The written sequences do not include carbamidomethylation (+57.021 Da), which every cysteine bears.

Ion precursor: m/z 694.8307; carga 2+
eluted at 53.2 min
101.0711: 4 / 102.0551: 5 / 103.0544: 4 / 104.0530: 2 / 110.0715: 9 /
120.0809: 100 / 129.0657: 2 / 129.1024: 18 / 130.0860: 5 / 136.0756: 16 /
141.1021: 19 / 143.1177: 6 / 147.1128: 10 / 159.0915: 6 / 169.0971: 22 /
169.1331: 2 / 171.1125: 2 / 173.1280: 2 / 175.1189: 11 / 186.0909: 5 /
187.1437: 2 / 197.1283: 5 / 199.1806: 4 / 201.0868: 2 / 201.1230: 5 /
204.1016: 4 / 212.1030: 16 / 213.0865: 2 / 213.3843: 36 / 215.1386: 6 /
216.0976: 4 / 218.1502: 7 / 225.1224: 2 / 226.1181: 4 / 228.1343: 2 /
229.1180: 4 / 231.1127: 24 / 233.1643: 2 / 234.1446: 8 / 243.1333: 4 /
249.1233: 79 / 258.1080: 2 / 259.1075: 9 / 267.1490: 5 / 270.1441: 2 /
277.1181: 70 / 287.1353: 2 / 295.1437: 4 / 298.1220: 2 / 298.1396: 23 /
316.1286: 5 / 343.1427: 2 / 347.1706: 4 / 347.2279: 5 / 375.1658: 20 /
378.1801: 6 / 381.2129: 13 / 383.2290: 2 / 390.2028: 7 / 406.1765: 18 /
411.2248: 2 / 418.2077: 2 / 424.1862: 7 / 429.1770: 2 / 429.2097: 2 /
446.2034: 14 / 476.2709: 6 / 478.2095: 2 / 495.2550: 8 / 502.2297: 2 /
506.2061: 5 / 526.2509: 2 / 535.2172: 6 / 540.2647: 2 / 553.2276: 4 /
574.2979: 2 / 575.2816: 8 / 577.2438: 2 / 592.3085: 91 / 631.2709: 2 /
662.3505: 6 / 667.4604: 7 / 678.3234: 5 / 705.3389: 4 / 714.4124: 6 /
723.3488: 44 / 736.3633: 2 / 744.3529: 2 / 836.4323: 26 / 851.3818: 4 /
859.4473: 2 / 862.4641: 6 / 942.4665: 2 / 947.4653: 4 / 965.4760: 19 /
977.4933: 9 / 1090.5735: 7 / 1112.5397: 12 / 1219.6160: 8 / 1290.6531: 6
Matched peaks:
147.11 y1
218.15 y2
381.21 y3
495.26 y4
592.31 y5
723.35 y6
836.43 y7
965.48 y8
1112.54 y9
277.12 b2
424.19 b3
553.23 b4
129.10 y1-H2O
130.09 y1-NH3
201.12 y2-NH3
575.28 y5-NH3
947.47 y8-H2O
259.11 b2-H2O
406.18 b3-H2O
535.22 b4-H2O
102.06 a1
249.12 a2
212.10 PN internal
215.14 EI-CO internal
225.12 EI-H2O internal
243.13 EI internal
267.15 FF-CO internal
295.14 FF internal
343.14 MPN internal
375.17 PNY internal
390.20 FEI internal
446.20 PNYA internal
506.21 MPNY internal
104.05 Imm-M
120.08 Imm-F
136.08 Imm-Y
Proposed sequence: EFFEIMPNYAK, 0.99
Modified residues: none | Molecular formula: C66H93N13O18S | Cleavages seen: 9 of 10 | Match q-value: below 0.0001 | Neutral mass: 1387.647 Da | Order not fixed by the main ion series: E1-F2

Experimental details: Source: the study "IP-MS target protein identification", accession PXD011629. Experimental condition: material: SDS-PAGE gel band of immunoprecipitate; treatment: immunoprecipitation with monoclonal antibody; extract: antibody pull-down, in-gel digest. For digestion, trypsin was used. The peptide ions were fragmented by HCD.